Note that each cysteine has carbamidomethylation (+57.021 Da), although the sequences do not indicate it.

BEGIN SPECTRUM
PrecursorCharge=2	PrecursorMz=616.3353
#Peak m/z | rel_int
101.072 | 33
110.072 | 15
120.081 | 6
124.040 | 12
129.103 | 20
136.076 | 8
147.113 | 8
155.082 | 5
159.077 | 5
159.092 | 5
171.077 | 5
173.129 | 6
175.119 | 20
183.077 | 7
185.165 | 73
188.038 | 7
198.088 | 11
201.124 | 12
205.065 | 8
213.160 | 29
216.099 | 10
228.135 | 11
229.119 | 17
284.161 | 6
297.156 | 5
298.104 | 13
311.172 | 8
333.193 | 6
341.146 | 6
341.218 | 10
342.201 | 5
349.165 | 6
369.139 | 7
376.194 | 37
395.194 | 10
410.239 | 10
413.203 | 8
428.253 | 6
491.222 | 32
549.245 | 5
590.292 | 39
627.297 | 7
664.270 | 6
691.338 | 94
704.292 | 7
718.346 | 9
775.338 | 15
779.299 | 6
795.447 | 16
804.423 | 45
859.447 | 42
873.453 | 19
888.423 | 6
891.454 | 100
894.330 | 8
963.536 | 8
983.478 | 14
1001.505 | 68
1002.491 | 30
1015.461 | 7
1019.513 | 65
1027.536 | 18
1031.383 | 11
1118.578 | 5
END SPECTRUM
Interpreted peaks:
- y8+, 891.454
- y6+, 691.338
- a2+, 185.165
- y9-H2O+, 1001.505
- y9+, 1019.513
- y7+, 804.423
- y5+, 590.292
- y3+, 376.194
- imm. Q, 101.072
- y4+, 491.222
- y9-NH3+, 1002.491
- b2+, 213.160
- y1+, 175.119
- int. SL, 201.124
- int. QS-H2O, 198.088
- int. VQ, 228.135
- int. QS, 216.099
- b4-H2O+, 410.239
- b3+, 341.218
- b4+, 428.253
- int. SL-CO, 173.129
- y10+, 1118.578
Likeliest peptide: IVQSLTVDNSR
Estimated probability: 99%
Mods: none
Elemental formula: C51H90N16O19
Calculated monoisotopic mass: 1230.6568 Da
Error: -0.6 ppm
Backbone bonds with an ion: 9 of 10
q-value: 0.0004
Measured neutral mass: 1230.656 Da
Order not shown by the fragments: N9-S10

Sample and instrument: The origin of the sample is Trypanosoma brucei. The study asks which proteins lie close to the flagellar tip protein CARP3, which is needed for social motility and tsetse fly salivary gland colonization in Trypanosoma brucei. The sample: material: cells; time: bloodstream form. Protein cleavage by trypsin. For these measurements the instrument was Q Exactive. These are deconvoluted peaks, so an ion of higher charge, the precursor included, can appear at its 1+ m/z.